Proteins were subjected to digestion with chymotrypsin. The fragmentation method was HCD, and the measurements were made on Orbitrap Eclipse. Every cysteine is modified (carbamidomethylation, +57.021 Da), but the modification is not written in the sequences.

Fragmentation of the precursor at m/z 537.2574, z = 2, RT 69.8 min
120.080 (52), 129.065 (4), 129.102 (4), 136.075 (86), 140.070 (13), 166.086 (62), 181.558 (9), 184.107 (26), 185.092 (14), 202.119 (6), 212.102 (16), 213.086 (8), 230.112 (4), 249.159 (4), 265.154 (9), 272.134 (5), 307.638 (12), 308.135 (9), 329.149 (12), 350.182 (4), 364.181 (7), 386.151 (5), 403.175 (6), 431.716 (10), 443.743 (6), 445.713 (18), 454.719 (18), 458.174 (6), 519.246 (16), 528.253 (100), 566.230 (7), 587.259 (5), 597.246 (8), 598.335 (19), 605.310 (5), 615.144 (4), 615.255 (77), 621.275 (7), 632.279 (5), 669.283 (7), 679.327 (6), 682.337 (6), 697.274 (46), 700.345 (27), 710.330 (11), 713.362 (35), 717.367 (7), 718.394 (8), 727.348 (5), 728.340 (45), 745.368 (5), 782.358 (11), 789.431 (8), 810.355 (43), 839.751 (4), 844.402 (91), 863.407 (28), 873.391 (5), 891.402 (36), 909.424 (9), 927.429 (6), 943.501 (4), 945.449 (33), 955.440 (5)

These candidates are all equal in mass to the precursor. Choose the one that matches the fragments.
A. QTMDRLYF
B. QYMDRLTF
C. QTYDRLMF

A, QTMDRLYF. Compare the matched b and y ions: 10 for A, 3 for B and 5 for C.

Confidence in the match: firm, 99%
Peak identities:
528.25	precursor-H2O++
844.40	y6
136.08	imm Y
615.26	b5-NH3
166.09	y1
120.08	imm F
728.34	b6-NH3
891.40	b7-NH3
713.36	y5
945.45	y7
598.34	y4
445.71	b7-H2O++
454.72	b7++
212.10	b2-H2O
329.15	y2
307.64	b5-H2O++
308.14	b5-NH3++
213.09	b2-NH3
717.37	a6
364.18	b6-H2O++
202.12	a2
927.43	y7-H2O
458.17	b4-H2O
403.18	internal MDR
632.28	b5
745.37	b6
727.35	b6-H2O
272.13	internal DR
230.11	b2